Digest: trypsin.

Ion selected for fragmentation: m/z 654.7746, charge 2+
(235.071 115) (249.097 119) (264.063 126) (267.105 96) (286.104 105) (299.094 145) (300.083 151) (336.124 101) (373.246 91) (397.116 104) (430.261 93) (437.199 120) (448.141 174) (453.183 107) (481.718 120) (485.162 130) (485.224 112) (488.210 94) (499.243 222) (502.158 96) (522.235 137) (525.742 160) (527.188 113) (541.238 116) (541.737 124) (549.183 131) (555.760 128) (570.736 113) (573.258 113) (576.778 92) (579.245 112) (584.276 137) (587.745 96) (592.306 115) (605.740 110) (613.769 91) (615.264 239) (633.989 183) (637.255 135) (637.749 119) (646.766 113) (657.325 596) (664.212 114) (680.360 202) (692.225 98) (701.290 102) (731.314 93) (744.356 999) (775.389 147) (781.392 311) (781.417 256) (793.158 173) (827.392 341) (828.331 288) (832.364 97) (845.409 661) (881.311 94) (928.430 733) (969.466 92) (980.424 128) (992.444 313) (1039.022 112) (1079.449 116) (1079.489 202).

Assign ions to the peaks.
- y5, 657.325
- y6 +S, 744.356
- y7 +T, 845.409
- y8 +M[Oxidation], 992.444
- y9 +S, 1079.489
- y6-64, 680.360
- y7-18, 827.392
- y8-17(2+), 488.210
- b3-18, 299.094
- b3-17, 300.083
- int SM[Oxidation]T, 336.124

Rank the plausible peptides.
DNSM[Oxidation]TSYM[Oxidation]LSK
Est. probability: 99%
Lower-ranked matches: nothing close

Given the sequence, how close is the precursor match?
Computed m/z 654.7760, giving -2.1 ppm error.